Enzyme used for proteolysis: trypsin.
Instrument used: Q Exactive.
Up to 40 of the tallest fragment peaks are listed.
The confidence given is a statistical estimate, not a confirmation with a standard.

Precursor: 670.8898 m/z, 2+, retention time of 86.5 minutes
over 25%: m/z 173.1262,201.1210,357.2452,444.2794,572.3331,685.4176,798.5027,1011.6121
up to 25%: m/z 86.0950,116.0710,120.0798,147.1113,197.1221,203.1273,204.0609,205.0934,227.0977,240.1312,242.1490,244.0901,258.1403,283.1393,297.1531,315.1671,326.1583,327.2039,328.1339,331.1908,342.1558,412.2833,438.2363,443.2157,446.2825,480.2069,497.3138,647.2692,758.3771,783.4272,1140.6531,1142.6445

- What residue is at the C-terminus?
  K, lysine.

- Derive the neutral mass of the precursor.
  1339.765 Da, which is the difference m/z − 1.00728 multiplied by 2.

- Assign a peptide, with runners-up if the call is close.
  SLEGGVLLQSPLK - 99%

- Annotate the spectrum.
  imm L/I at 86.0950; y1 at 147.1113; a2 at 173.1262; b2 at 201.1210; int LQ at 242.1490; int EGG at 244.0901; y3 at 357.2452; y4 at 444.2794; y5 at 572.3331; y6 at 685.4176; y7 at 798.5027; y10 at 1011.6121; y11 at 1140.6531

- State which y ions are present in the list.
  y1, y3, y4, y5, y6, y7, y10 and y11.

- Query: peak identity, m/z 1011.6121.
  m/z 1011.6121, ion y10, the last 10 residues (GGVLLQSPLK), charge 1+.

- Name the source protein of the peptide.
  Flagellar P-ring protein (flgI, A0AAE9GHR1, Leptospira noguchii), residues 122 to 134 (shared; other genes: 1).